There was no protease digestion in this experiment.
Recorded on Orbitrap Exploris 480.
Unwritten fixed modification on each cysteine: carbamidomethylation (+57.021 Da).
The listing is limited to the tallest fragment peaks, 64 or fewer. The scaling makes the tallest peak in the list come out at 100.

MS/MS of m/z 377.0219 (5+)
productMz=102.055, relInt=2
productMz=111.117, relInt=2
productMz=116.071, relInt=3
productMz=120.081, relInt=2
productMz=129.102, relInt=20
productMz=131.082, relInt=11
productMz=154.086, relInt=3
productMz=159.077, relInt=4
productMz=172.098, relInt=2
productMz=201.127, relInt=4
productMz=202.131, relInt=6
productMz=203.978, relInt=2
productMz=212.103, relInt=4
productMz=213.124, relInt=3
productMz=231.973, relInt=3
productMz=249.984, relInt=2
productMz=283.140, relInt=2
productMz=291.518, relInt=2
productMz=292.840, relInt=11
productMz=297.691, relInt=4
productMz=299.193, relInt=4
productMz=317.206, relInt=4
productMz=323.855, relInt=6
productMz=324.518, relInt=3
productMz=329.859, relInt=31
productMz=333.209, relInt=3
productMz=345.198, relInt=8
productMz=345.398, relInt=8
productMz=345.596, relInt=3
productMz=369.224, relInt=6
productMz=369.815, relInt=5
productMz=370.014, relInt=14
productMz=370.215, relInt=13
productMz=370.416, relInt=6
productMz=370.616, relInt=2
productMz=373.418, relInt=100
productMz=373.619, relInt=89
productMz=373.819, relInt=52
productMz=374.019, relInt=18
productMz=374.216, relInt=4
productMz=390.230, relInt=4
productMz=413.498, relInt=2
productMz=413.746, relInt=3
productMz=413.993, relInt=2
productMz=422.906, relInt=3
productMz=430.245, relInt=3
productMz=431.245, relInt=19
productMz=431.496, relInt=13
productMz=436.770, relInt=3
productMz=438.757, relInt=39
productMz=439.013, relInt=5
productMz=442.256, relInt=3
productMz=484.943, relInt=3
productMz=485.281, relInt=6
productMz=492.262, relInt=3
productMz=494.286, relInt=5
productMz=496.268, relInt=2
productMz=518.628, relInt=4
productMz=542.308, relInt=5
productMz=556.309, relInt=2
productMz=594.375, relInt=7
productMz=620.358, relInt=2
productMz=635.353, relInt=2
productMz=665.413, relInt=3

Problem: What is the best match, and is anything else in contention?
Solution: {"ETKKKFKDPNAPKRPP": 0.99}

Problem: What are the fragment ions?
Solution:
precursor-H2O^5	373.418
precursor-NH3^5	373.619
precursor-NH3^5 isotope	373.819
y8++	438.757
precursor-NH3^5 2nd isotope	374.019
y8+++	292.840
y5	594.375
y3	369.224
b8-H2O++	494.286
precursor-NH3^5 3rd isotope	374.216
b5-H2O++	299.193
PN internal	212.103
y7++	390.230
y5++	297.691
y8-NH3++	430.245
y2	213.124
y6	665.413
b7-H2O++	436.770
y6++	333.209
y1	116.071
y11+++	422.906
b11-H2O++	635.353
PNA internal	283.140
a1	102.055
immonium F	120.081
y9++	496.268

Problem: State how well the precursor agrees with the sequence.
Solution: The error is +5.3 ppm relative to the theoretical m/z of 377.0199.

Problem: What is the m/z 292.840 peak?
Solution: The signal at m/z 292.840 is annotated y8+++: the last 8 residues (PNAPKRPP), charge 3+.

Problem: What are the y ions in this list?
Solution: y1, y2, y3, y5, y6, y7, y8, y9 and y11.